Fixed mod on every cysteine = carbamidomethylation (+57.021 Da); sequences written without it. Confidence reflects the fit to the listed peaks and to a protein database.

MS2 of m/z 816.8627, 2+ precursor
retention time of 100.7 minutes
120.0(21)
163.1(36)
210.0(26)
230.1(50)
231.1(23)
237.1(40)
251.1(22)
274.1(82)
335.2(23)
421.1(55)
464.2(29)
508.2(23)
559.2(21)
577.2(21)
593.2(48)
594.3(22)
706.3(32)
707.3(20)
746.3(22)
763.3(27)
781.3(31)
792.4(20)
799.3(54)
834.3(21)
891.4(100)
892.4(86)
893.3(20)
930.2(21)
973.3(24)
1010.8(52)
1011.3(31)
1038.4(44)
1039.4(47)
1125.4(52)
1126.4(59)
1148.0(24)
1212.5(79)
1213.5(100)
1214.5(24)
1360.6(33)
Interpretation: [Carbamyl]-VMFSSFGQIEECR, 90%
Mods: carbamylation on the N-terminus
Precursor mass error: +2.2 ppm
Intensity explained: 48%
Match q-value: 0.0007
Source protein: CUGBP Elav-like family member 1 (CELF1, Q92879)
Residues: 126-138
Protein's organism: Homo sapiens
Neutral mass: 1631.711 Da
Ion assignments:
* 120.0 = imm F
* 274.1 = b2
* 335.2 = y2
* 421.1 = b3
* 464.2 = y3
* 508.2 = b4
* 577.2 = b5-18
* 593.2 = y4
* 594.3 = y4+i
* 706.3 = y5
* 746.3 = y12(2+)
* 781.3 = b7-18
* 799.3 = b7
* 834.3 = y6
* 891.4 = y7
* 1038.4 = y8
* 1125.4 = y9
* 1212.5 = y10

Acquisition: This one is from Homo sapiens. Proteins were cut into peptides with trypsin. Precursors were fragmented using HCD; instrument: Orbitrap Fusion Lumos. Fragments were measured at unit resolution, so match them within 0.5 m/z.